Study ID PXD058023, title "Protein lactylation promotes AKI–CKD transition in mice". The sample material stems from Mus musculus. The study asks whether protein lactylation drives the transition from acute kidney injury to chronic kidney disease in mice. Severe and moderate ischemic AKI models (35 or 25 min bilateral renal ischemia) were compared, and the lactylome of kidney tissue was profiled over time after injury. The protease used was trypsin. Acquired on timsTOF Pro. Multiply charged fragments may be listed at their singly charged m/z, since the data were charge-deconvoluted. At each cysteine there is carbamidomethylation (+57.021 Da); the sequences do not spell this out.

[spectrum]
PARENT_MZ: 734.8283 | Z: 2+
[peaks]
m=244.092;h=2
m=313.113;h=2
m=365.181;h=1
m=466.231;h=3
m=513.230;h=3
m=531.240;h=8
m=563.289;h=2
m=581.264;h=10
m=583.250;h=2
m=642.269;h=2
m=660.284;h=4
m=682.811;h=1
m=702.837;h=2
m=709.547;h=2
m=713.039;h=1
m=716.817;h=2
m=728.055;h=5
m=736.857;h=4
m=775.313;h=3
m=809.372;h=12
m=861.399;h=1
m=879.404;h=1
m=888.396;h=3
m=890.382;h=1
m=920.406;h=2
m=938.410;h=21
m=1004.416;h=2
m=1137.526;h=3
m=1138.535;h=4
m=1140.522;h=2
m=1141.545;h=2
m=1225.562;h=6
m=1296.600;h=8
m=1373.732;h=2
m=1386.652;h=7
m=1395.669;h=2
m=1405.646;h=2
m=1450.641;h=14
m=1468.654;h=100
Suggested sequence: GDASK[Lactyl]EDIDTAM[Oxidation]K (prob. 0.90)
Molecular formula: C58H97N15O27S
Theoretical neutral mass: 1467.6399 Da
Intensity explained: 76%
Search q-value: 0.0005
Protein: Hydroxyacyl-coenzyme A dehydrogenase, mitochondrial (Hadh, Q61425)
Species: Mus musculus
Measured neutral mass: 1467.642 Da
Residues the ladder does not order: G1-D2, A11-K13
Ion assignments:
b3 244.092
b4-H2O 313.113
y3 365.181
y4 466.231
b5-H2O 513.230
b5 531.240
y5 581.264
b6-H2O 642.269
b6 660.284
b7 775.313
y7 809.372
b8 888.396
y8-H2O 920.406
y8 938.410
y9 1138.535
y10 1225.562
y11 1296.600
prec 1468.654